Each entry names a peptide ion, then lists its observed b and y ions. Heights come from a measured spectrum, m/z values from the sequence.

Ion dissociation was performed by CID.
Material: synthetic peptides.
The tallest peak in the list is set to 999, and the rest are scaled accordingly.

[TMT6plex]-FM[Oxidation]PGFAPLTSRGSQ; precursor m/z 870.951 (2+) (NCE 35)
377.239 | 333 b1
524.274 | 222 b2
797.916 | 222 b13^2
825.417 | 111 b5
845.448 | 444 y8
896.454 | 222 b6
916.485 | 222 y9
1217.627 | 999 y12

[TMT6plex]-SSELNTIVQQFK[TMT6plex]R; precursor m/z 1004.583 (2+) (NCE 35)
532.377 | 31 y2
533.277 | 250 b3
646.361 | 125 b4
679.445 | 62 y3
681.906 | 62 y9^2
738.448 | 156 y10^2
760.404 | 187 b5
807.504 | 125 y4
846.486 | 94 y12^2
861.452 | 219 b6
917.527 | 468 b12^2
935.562 | 187 y5
974.536 | 999 b7
1034.631 | 250 y6
1073.604 | 187 b8
1147.715 | 94 y7
1201.663 | 62 b9
1248.763 | 125 y8
1329.721 | 62 b10
1362.806 | 156 y9
1475.890 | 125 y10
1476.790 | 156 b11
1691.964 | 31 y12
1834.047 | 125 b12

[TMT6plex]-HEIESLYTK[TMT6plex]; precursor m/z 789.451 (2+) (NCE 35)
367.229 | 490 b1
376.276 | 340 y1
377.239 | 60 y4^2
413.219 | 20 b5^2
477.323 | 500 y2
485.276 | 20 y6^2
496.272 | 839 b2
551.293 | 10 b7^2
609.356 | 509 b3
640.387 | 769 y3
738.398 | 849 b4
753.471 | 340 y4
825.430 | 290 b5
840.503 | 879 y5
938.514 | 330 b6
969.545 | 779 y6
1082.630 | 999 y7
1101.578 | 350 b7
1202.625 | 100 b8
1211.672 | 619 y8

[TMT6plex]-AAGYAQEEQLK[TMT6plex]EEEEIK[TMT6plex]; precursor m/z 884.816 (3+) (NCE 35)
301.207 | 102 b1
372.244 | 102 b2
376.276 | 285 y1
429.266 | 122 b3
489.360 | 265 y2
592.329 | 224 b4
618.402 | 204 y3
663.366 | 184 b5
681.898 | 285 y7^2
738.440 | 184 y8^2
747.445 | 265 y4
791.425 | 184 b6
802.469 | 367 y9^2
824.459 | 591 b11^2
866.990 | 184 y10^2
876.488 | 102 y5
888.980 | 61 b12^2
920.468 | 204 b7
931.512 | 184 y11^2
953.502 | 489 b13^2
995.541 | 61 y12^2
1005.530 | 265 y6
1018.023 | 449 b14^2
1031.059 | 245 y13^2
1049.510 | 224 b8
1082.544 | 999 b15^2
1112.591 | 143 y14^2
1139.086 | 530 b16^2
1141.102 | 428 y15^2
1176.620 | 673 y16^2
1177.569 | 204 b9
1290.653 | 102 b10
1362.788 | 122 y7
1475.872 | 20 y8

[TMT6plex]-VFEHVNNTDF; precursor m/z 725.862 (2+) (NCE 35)
329.239 | 20 b1
421.242 | 40 b5^2
476.307 | 30 b2
478.264 | 170 b6^2
496.204 | 10 y4
535.285 | 320 b7^2
561.746 | 10 y9^2
585.809 | 180 b8^2
605.350 | 110 b3
610.247 | 60 y5
643.322 | 999 b9^2
709.315 | 70 y6
742.409 | 200 b4
841.477 | 390 b5
846.374 | 50 y7
955.520 | 110 b6
1069.563 | 20 b7
1122.485 | 10 y9